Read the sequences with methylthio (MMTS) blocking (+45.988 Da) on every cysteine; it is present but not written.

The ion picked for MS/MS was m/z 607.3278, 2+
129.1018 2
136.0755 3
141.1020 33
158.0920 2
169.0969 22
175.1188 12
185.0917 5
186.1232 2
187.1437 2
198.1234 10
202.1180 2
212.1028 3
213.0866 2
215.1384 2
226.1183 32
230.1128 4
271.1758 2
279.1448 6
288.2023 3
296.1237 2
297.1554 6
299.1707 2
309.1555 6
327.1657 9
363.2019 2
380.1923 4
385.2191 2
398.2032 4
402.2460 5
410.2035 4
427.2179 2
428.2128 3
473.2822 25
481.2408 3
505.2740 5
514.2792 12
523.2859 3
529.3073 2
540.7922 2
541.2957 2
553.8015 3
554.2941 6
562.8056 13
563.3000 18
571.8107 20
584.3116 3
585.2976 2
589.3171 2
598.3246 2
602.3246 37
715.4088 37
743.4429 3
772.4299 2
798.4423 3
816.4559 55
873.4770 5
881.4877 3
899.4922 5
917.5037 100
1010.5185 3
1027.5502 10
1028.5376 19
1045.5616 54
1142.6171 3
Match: APQTTLEANLR (prob. 99%)
Modifications: none
Calculated mass: 1212.6463 Da
Precursor error: -4.3 ppm
Explained intensity: 91%
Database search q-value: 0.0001
Organism: Marchantia polymorpha
Neutral mass: 1212.641 Da
Ions assigned: 141.1020 is a2, 158.0920 is y1-NH3, 169.0969 is b2, 175.1188 is y1, 187.1437 is internal TL-CO, 198.1234 is internal PQ-CO, 202.1180 is internal QT-CO, 212.1028 is internal QT-H2O, 215.1384 is internal TL, 226.1183 is internal PQ, 230.1128 is internal QT, 271.1758 is y2-NH3, 279.1448 is b3-H2O, 288.2023 is y2, 297.1554 is b3, 299.1707 is internal ANL, 309.1555 is internal PQT-H2O, 327.1657 is internal PQT, 380.1923 is b4-H2O, 385.2191 is y3-NH3, 398.2032 is b4, 402.2460 is y3, 428.2128 is internal PQTT, 473.2822 is y4, 481.2408 is b5-H2O, 514.2792 is y9-H2O++, 523.2859 is y9++, 541.2957 is internal PQTTL, 562.8056 is y10-H2O++, 563.3000 is y10-NH3++, 571.8107 is y10++, 584.3116 is y5-H2O, 585.2976 is y5-NH3, 598.3246 is precursor-H2O++, 602.3246 is y5, 715.4088 is y6, 798.4423 is y7-H2O, 816.4559 is y7, 899.4922 is y8-H2O, 917.5037 is y8, 1027.5502 is y9-H2O, 1028.5376 is y9-NH3, 1045.5616 is y9, 1142.6171 is y10

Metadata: The sample is from Marchantia polymorpha. Digestion was done with trypsin. MS instrument: Orbitrap Exploris 480 | fragmentation: HCD.